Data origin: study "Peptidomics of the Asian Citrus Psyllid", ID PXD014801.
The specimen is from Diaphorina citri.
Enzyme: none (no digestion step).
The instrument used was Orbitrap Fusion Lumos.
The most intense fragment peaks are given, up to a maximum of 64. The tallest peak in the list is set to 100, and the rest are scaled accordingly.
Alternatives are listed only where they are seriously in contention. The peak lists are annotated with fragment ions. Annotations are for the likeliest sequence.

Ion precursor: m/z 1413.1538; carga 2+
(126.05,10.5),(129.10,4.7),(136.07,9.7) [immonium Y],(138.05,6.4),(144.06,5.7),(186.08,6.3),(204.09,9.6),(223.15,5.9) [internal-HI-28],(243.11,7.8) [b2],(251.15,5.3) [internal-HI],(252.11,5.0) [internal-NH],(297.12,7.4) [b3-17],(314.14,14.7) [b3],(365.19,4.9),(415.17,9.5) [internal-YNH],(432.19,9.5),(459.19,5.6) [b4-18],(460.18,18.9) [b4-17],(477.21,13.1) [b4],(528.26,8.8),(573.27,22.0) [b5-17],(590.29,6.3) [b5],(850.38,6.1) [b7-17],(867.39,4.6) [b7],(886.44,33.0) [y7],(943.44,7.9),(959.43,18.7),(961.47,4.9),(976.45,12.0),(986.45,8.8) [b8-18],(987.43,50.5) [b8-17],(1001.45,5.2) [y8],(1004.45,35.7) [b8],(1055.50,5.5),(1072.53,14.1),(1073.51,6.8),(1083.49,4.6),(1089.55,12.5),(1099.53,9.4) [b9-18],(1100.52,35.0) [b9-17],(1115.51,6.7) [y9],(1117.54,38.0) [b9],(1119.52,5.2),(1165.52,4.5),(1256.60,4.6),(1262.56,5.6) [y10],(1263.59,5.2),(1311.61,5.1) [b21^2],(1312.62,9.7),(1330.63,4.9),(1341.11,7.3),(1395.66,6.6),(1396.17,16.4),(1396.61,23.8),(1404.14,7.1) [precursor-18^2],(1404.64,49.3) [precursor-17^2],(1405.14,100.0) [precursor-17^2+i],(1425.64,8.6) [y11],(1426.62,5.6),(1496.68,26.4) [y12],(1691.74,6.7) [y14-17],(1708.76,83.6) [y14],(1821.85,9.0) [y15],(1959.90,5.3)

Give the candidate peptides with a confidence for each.
QNAYLYNHIPDAYFNDYSRYLGQ
Match probability: 0.99